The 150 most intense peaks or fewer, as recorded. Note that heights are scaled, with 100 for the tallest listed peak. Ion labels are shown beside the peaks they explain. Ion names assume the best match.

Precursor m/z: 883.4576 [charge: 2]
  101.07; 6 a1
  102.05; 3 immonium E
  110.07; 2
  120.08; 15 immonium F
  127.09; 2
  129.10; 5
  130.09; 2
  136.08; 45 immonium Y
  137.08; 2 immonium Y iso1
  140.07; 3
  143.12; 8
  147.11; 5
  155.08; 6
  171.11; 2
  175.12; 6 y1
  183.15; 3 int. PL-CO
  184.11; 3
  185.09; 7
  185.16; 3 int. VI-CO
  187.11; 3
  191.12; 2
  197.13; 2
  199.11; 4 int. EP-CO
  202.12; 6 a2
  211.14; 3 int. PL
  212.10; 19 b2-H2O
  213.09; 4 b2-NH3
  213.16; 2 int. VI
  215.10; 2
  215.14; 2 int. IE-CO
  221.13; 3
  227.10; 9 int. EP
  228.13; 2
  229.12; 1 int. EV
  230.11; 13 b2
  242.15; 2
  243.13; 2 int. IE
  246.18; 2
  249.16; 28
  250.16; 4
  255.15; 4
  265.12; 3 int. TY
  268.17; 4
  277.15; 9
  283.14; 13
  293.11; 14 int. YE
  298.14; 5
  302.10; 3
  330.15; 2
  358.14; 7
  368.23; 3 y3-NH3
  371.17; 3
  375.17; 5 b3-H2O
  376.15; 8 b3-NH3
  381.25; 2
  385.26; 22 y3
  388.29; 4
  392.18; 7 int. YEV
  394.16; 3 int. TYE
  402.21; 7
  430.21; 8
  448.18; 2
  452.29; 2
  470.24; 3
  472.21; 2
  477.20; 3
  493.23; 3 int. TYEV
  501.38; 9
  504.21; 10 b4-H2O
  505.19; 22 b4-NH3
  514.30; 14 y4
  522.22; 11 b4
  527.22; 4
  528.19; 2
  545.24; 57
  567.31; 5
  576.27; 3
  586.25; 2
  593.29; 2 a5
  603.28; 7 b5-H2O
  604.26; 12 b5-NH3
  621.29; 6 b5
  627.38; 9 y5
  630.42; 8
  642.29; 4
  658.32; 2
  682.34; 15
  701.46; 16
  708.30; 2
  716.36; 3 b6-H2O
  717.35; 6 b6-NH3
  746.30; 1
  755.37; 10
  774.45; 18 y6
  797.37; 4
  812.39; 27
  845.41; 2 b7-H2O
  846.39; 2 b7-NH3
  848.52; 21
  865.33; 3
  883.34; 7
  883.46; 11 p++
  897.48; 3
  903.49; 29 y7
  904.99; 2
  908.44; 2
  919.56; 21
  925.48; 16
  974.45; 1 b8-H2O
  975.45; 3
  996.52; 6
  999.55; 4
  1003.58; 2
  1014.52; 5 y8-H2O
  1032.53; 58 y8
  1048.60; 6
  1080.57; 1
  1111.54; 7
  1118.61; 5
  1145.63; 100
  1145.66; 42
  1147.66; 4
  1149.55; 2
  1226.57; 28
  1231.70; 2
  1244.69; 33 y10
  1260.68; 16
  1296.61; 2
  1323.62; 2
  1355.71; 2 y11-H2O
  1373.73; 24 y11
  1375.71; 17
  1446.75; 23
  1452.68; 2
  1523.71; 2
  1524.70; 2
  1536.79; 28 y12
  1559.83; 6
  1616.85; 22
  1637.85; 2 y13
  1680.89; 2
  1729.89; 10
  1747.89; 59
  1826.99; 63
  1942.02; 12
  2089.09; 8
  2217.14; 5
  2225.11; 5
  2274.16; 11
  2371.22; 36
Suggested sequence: QTYEVIEEFIEPLR (almost certain)
Chemical formula: C81H124N18O26 | Error: +4.1 ppm | Matched intensity: 36% | Cleavages seen: 12 of 13 | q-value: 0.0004 | Order not shown by the fragments: P12-L13

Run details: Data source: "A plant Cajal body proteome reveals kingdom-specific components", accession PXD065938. The sample was taken from Nicotiana benthamiana. Conditions of this sample: material: leaf nuclear fractions and isolated Cajal bodies; extract: fluorescence-activated sorted nuclei and particles, crosslink reversed; method: label-free, Orbitrap Exploris 480, top20 HCD; pooled peak list. Cleavage enzyme: trypsin. Peaks come from MaxQuant's processed lists, in which most multiply charged fragments are given as 1+.